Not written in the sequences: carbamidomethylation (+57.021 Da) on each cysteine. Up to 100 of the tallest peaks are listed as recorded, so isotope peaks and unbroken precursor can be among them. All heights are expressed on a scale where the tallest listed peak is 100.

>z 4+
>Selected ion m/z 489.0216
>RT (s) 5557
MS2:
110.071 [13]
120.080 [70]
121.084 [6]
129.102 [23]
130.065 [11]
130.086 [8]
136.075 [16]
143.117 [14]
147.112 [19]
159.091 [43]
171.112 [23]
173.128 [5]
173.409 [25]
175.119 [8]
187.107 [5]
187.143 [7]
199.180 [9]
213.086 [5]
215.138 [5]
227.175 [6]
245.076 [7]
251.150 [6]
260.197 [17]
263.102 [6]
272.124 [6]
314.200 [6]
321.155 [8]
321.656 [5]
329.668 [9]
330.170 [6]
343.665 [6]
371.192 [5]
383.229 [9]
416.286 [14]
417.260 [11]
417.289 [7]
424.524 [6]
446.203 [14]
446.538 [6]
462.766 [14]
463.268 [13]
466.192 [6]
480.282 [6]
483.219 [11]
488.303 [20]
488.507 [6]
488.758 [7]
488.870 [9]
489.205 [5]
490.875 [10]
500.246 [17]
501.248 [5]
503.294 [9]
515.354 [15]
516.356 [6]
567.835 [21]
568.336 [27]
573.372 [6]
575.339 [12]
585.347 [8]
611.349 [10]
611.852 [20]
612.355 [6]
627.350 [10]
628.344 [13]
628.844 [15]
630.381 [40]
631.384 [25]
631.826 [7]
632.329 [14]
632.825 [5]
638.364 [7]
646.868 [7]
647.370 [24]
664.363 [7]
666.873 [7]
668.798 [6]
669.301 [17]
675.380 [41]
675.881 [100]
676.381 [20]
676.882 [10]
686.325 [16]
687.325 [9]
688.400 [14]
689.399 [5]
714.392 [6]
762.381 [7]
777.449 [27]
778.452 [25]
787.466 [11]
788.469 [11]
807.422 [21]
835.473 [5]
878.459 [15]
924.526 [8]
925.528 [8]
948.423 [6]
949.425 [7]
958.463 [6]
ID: TPAIPFASYGLHHTSLLK - 0.99
Mods: none
Molecular formula: C92H141N23O24
Share of listed intensity explained: 20%
Bond coverage: 9 of 17
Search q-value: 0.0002
Organism: Homo sapiens
Neutral mass: 1952.057 Da
Residues whose order the peaks leave open: T1-I4, S8-Y9, G10-L11, H12-S15
Matched peaks: 110.07 [immonium H] | 120.08 [immonium F] | 121.08 [immonium F iso1] | 129.10 [y1-H2O] | 130.09 [y1-NH3] | 136.08 [immonium Y] | 147.11 [y1] | 171.11 [a2] | 187.14 [y3++] | 260.20 [y2] | 383.23 [b4] | 480.28 [b5] | 503.29 [y9++] | 627.35 [b6] | 628.34 [y11++] | 628.84 [y11++ iso1] | 835.47 [y7]

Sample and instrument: The sample originates from Homo sapiens. The proteins were cleaved with trypsin. Mass spectrometer Orbitrap Fusion, fragmentation HCD.